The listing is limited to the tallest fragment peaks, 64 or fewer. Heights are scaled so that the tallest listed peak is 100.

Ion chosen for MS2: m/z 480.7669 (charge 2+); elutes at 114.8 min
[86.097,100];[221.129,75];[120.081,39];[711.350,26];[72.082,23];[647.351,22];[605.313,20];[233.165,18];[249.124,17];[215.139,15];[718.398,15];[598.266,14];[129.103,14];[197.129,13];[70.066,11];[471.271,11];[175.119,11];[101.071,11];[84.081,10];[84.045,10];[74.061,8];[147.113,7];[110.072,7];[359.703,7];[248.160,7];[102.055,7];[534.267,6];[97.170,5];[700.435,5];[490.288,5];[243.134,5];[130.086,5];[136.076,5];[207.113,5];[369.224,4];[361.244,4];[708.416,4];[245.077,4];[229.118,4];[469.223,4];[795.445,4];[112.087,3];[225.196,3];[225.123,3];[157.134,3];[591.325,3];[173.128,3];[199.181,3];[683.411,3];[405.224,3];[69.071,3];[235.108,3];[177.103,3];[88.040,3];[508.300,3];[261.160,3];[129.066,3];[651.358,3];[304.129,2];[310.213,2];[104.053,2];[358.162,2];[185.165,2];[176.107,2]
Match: ELIDELTK
Probability: 99%
Modifications: none
Chemical formula: C42H73N9O16
Mass error: +1.8 ppm
Backbone bonds with an ion: 6 of 7
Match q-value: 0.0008
Source protein: HECT-type E3 ubiquitin transferase (HUWE1, X2JF73)
Taxon: Drosophila melanogaster
Order not shown by the fragments: E1-L2
Interpreted peaks: imm. T (74.061), imm. E-H2O (84.045), imm. K-NH3 (84.081), imm. L/I (86.097), imm. D (88.040), a1 (102.055), y1-H2O (129.103), y1-NH3 (130.086), y1 (147.113), a2 (215.139), b2-H2O (225.123), b2 (243.134), y2 (248.160), int IDE (358.162), y6 2+ (359.703), y3 (361.244), y4 (490.288), y5 (605.313), y6 (718.398)

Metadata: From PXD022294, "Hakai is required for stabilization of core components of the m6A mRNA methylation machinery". Taxonomy: Drosophila melanogaster. Experimental condition: strain: S2R+; material: cells; genotype: control knockdown (lacZ dsRNA). The peptides come from proteins digested with trypsin. The measurements used Q Exactive Plus as the mass spectrometer and HCD for fragmentation.